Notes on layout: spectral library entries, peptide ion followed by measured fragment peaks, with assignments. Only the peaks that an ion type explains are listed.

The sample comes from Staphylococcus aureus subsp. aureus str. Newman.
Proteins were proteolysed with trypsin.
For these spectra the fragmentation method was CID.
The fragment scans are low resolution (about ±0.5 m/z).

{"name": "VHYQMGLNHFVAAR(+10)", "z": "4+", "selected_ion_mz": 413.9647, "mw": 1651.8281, "ions": [[327.26,0.036,"y3"],[469.36,0.222,"y8++"],[497.88,1.000,"y9++"],[528.33,0.146,"b4"],[529.34,0.015,"b4 13C"],[563.42,0.142,"y10++"],[573.43,0.048,"y5"],[574.54,0.023,"y5 13C"],[614.48,0.030,"b10++"],[659.46,0.022,"b5"]]}
P(correct): 99%

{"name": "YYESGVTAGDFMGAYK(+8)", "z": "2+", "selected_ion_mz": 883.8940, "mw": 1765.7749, "ions": [[299.14,0.072,"a2"],[327.11,0.075,"b2"],[389.31,0.042,"y3"],[446.26,0.089,"y4"],[456.24,0.060,"b3"],[543.33,0.047,"b4"],[671.41,0.107,"a6"],[681.29,0.145,"b6-H2O"],[699.24,0.288,"b6"],[700.21,0.063,"b6 13C"],[721.14,0.144,"y14++"],[724.51,0.110,"y6"],[725.51,0.049,"y6 13C"],[772.53,0.067,"a7"],[782.50,0.104,"b7-H2O"],[800.55,0.082,"b7"],[839.61,0.057,"y7"],[853.36,0.230,"b8-H2O"],[854.51,0.058,"b8-H2O 13C"],[871.52,0.144,"b8"],[872.61,0.047,"b8 13C"],[875.04,0.095,"prec-H2O++"],[896.43,0.644,"y8"],[897.55,0.142,"y8 13C"],[967.44,0.329,"y9"],[968.48,0.179,"y9 13C"],[1068.59,1.000,"y10"],[1069.57,0.342,"y10 13C"],[1167.80,0.126,"y11"],[1168.74,0.064,"y11 13C"],[1224.73,0.220,"y12"],[1225.64,0.050,"y12 13C"],[1311.70,0.218,"y13"],[1312.81,0.124,"y13 13C"],[1440.88,0.107,"y14"],[1441.93,0.085,"y14 13C"],[1449.71,0.048,"b14"],[1612.83,0.048,"b15"]]}
P(correct): 99%

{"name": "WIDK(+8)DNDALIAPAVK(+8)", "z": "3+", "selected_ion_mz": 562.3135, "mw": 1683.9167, "ions": [[360.18,0.235,"y7++"],[415.09,0.091,"b3"],[422.27,0.101,"y4"],[474.97,0.154,"b8-H2O++"],[483.67,0.209,"b8++"],[493.36,0.423,"y5"],[540.34,0.575,"b9++"],[596.92,0.308,"b10++"],[606.48,1.000,"y6"],[693.51,0.185,"y13++"],[719.53,0.310,"y7"],[750.00,0.101,"y14++"],[966.47,0.324,"b8"],[1079.54,0.198,"b9"]]}
P(correct): 99%

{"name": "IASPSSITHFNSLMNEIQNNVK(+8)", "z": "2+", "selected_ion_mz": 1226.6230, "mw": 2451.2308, "ions": [[593.47,0.173,"y5-NH3"],[723.70,0.128,"y6"],[852.60,0.147,"y7"],[894.79,0.117,"b9"],[899.15,0.133,"y15++"],[966.62,0.185,"y8"],[1041.89,0.286,"b10"],[1042.84,0.125,"b10 13C"],[1091.19,1.000,"y19++"],[1097.73,0.243,"y9"],[1134.68,0.642,"y20++"],[1155.69,0.212,"b11"],[1210.88,0.149,"y10"],[1297.88,0.108,"y11"],[1337.96,0.264,"b13-H2O"],[1355.99,0.253,"b13"],[1411.95,0.394,"y12"],[1486.97,0.188,"b14"],[1487.96,0.143,"b14 13C"],[1559.09,0.309,"y13"],[1600.91,0.115,"b15"],[1696.11,0.487,"y14"],[1730.03,0.190,"b16"],[1797.12,0.269,"y15"],[1843.16,0.308,"b17"],[1971.20,0.244,"b18"]]}
P(correct): 99%

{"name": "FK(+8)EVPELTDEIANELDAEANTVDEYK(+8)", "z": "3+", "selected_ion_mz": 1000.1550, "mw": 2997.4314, "ions": [[512.39,0.164,"b4"],[562.41,0.162,"y4"],[762.46,0.304,"y6"],[763.61,0.133,"y6 13C"],[851.54,0.219,"b7"],[869.16,0.297,"b15++"],[876.51,0.468,"y7"],[877.56,0.168,"y7 13C"],[926.72,0.694,"b16++"],[947.53,1.000,"y8"],[948.44,0.191,"y8 13C"],[961.96,0.197,"b17++"],[966.74,0.139,"y17++"],[1026.63,0.158,"b18++"],[1062.34,0.321,"b19++"],[1076.61,0.565,"y9"],[1077.60,0.220,"y9 13C"],[1119.36,0.300,"b20++"],[1147.59,0.532,"y10"],[1148.66,0.259,"y10 13C"],[1219.13,0.170,"b22++"],[1244.18,0.410,"y22++"],[1262.66,0.558,"y11"],[1263.66,0.231,"y11 13C"],[1291.76,0.181,"b11-H2O"],[1293.72,0.158,"y23++"],[1309.74,0.363,"b11"],[1375.72,0.195,"y12"]]}
P(correct): 99%